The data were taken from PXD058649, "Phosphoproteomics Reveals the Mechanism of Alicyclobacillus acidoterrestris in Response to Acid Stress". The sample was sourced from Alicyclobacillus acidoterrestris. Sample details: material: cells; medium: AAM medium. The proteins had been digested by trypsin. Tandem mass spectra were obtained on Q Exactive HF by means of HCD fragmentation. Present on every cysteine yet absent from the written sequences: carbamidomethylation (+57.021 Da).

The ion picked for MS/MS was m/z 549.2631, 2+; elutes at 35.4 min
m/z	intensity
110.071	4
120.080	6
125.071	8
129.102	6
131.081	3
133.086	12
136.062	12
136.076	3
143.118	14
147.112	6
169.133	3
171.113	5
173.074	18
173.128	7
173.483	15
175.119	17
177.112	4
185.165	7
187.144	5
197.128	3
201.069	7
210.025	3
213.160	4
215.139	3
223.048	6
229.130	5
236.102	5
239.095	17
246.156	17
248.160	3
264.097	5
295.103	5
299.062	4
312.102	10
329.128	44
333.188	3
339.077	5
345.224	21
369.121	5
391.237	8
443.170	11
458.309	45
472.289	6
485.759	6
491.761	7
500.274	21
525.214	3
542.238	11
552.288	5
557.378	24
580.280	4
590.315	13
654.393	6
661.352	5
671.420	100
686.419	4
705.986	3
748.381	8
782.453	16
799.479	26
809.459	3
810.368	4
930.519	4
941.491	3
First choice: S[Phospho]MQNVLVAR [99%]
Formula: C42H77N14O16PS
Bond coverage: 8 of 8
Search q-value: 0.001
Neutral mass: 1096.512 Da
Order taken from the database: none
Peak labels:
110.071	4	?
120.080	6	?
125.071	8	?
129.102	6	?
131.081	3	?
133.086	12	?
136.062	12	?
136.076	3	?
143.118	14	internal VA-CO
147.112	6	?
169.133	3	?
171.113	5	internal VA
173.074	18	?
173.128	7	?
173.483	15	?
175.119	17	y(1)
177.112	4	?
185.165	7	internal VL-CO
187.144	5	?
197.128	3	?
201.069	7	b(2)-H3PO4
210.025	3	?
213.160	4	internal VL
215.139	3	?
223.048	6	?
229.130	5	y(2)-NH3
236.102	5	?
239.095	17	?
246.156	17	y(2)
248.160	3	?
264.097	5	?
295.103	5	?
299.062	4	?
312.102	10	?
329.128	44	b(3)-H3PO4
333.188	3	?
339.077	5	?
345.224	21	y(3)
369.121	5	?
391.237	8	?
443.170	11	b(4)-H3PO4
458.309	45	y(4)
472.289	6	?
485.759	6	?
491.761	7	?
500.274	21	p-H3PO4²⁺
525.214	3	?
542.238	11	b(5)-H3PO4
552.288	5	?
557.378	24	y(5)
580.280	4	?
590.315	13	?
654.393	6	y(6)-NH3
661.352	5	?
671.420	100	y(6)
686.419	4	?
705.986	3	?
748.381	8	?
782.453	16	y(7)-NH3
799.479	26	y(7)
809.459	3	?
810.368	4	?
930.519	4	y(8)
941.491	3	?